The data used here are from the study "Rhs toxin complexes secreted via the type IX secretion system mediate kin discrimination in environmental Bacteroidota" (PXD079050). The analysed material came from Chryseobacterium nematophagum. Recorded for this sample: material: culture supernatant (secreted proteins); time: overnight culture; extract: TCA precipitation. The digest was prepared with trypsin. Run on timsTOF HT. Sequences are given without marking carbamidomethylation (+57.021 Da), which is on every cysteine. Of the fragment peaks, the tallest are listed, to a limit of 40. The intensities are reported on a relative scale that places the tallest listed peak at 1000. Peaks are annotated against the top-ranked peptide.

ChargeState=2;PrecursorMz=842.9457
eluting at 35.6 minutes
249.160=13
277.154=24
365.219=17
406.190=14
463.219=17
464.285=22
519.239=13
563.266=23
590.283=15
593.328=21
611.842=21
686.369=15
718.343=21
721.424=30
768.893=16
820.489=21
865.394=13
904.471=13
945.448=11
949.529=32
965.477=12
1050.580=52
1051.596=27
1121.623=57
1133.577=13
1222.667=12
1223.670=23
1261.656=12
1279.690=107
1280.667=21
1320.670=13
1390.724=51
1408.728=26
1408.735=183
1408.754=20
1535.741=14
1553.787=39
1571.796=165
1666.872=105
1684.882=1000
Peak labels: {"y3 +FAK": 365.22, "y4 +V": 464.29, "y5 +E": 593.33, "y6 +K": 721.42, "y7 +V": 820.49, "y8 +Q(deam)": 949.53, "y9 +T": 1050.58, "y10 +A": 1121.62, "y11 +T": 1222.67, "y11^2+": 611.84, "y12 +G": 1279.69, "y13 +E": 1408.74, "y14 +Y": 1571.80, "b2 +IY": 277.15, "b4 +EG": 463.22, "b8": 865.39, "b12": 1320.67, "y13-18": 1390.72, "y14-18": 1553.79, "b7-18": 718.34, "a2": 249.16, "precursor": 1684.88}
Match: IYEGTATQ(deam)VKEVFAK [99%]
Modifications: deamidation on Q8
Calculated monoisotopic mass: 1683.8720 Da
Precursor error: +2.9 ppm
Bonds covered: 12 of 14
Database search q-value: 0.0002
Order not fixed by the main ion series: F13-K15